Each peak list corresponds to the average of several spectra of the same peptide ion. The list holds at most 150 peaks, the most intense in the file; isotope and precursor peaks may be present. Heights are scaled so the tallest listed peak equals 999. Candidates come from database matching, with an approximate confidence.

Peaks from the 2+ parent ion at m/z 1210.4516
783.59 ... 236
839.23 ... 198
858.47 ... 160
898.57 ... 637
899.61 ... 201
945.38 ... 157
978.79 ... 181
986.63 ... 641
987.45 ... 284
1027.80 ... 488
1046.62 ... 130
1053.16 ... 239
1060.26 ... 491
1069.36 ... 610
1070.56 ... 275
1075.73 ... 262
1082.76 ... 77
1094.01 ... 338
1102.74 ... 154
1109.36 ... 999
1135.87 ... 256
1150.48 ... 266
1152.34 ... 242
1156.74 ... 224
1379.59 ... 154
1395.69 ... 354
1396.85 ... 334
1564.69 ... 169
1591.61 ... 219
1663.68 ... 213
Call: (ac)-KVEEVKDES(ph)S(ph)DDAGM(ox)MGLFD (0.20); alternatively (ac)-KVEEVKDES(ph)S(ph)DDAGMM(ox)GLFD (0.20); alternatively K(ac)VEEVKDES(ph)S(ph)DDAGM(ox)MGLFD (0.10)
Matched peaks (top candidate): y8-H2O at 839.23, y18^2 at 1075.73, a14 at 1663.68

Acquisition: Sampled organism(s): Arabidopsis thaliana. The fragments were produced by CID. MS2 resolution: low (0.5 m/z tolerance).